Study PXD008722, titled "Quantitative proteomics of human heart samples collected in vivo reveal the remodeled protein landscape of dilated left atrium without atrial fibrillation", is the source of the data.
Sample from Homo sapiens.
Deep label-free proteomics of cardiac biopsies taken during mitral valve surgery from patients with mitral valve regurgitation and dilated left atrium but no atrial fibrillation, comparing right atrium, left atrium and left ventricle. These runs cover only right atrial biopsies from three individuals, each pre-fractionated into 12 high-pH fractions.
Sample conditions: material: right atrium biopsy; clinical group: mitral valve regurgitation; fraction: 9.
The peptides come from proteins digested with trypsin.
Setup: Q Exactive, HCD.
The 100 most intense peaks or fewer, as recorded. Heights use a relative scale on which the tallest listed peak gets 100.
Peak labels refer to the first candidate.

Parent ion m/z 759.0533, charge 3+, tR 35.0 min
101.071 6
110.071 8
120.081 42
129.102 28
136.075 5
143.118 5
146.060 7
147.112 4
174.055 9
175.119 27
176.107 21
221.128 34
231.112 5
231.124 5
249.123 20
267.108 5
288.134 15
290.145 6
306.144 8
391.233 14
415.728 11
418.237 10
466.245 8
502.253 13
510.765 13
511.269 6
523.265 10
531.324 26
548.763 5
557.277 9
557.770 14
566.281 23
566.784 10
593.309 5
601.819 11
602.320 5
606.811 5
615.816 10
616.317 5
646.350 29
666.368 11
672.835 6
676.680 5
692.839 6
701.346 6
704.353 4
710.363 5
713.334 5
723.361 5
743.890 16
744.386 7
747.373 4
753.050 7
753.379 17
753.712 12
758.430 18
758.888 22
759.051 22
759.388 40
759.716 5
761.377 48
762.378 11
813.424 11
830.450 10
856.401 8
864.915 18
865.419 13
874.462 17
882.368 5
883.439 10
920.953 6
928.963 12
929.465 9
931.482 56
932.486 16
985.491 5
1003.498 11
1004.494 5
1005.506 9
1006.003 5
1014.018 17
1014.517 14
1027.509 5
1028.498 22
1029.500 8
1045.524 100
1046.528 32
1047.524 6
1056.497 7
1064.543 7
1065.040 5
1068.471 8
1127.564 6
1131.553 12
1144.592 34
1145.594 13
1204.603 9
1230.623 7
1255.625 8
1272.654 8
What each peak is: 175.119 [y1]; 290.145 [y2]; 418.237 [y3]; 531.324 [y4]; 646.350 [y5]; 761.377 [y6]; 874.462 [y7]; 931.482 [y8]; 466.245 [y8++]; 1045.524 [y9]; 523.265 [y9++]; 1144.592 [y10]; 1272.654 [y11]; 864.915 [y14++]; 928.963 [y15++]; 1014.018 [y17++]; 1064.543 [y18++]; 249.123 [b2]; 306.144 [b3]; 813.424 [b7]; 1003.498 [b8]; 502.253 [b8++]; 1131.553 [b9]; 566.281 [b9++]; 1230.623 [b10]; 615.816 [b10++]; 672.835 [b11++]; 701.346 [b12++]; 1027.509 [y9-H2O]; 1028.498 [y9-NH3]; 1127.564 [y10-NH3]; 1255.625 [y11-NH3]; 856.401 [y14-NH3++]; 1005.506 [y17-NH3++]; 231.112 [b2-H2O]; 288.134 [b3-H2O]; 666.368 [b6-H2O]; 557.277 [b9-H2O++]; 557.770 [b9-NH3++]; 606.811 [b10-H2O++]; 692.839 [b12-NH3++]; 920.953 [b16-NH3++]; 221.128 [a2]; 753.050 [parent-H2O+++]; 753.379 [parent-NH3+++]; 759.051 [parent+++]; 267.108 [internal HE]; 101.071 [Q immonium]; 110.071 [H immonium]; 120.081 [F immonium]; 566.784 [b9++ iso1]; 616.317 [b10++ iso1]; 753.712 [parent-NH3+++ iso1]; 759.388 [parent+++ iso1]; 759.716 [parent+++ iso2]; 762.378 [y6 iso1]; 865.419 [y14++ iso1]; 929.465 [y15++ iso1]; 932.486 [y8 iso1]; 1004.494 [b8 iso1]; 1006.003 [y17-NH3++ iso1]; 1014.517 [y17++ iso1]; 1029.500 [y9-NH3 iso1]; 1046.528 [y9 iso1]; 1047.524 [y9 iso2]; 1065.040 [y18++ iso1]; 1145.594 [y10 iso1]
Proposed peptide: FTGIKHEW[+3.9949]QVNGLDDIKDR (probable)
Formula: C100H155N29O32
Monoisotopic mass: 2274.1393 Da
Explained intensity: 78%
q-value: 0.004
Protein match: Cofilin-2 (CFL2, Q9Y281)
Location: 128-146
Species: Homo sapiens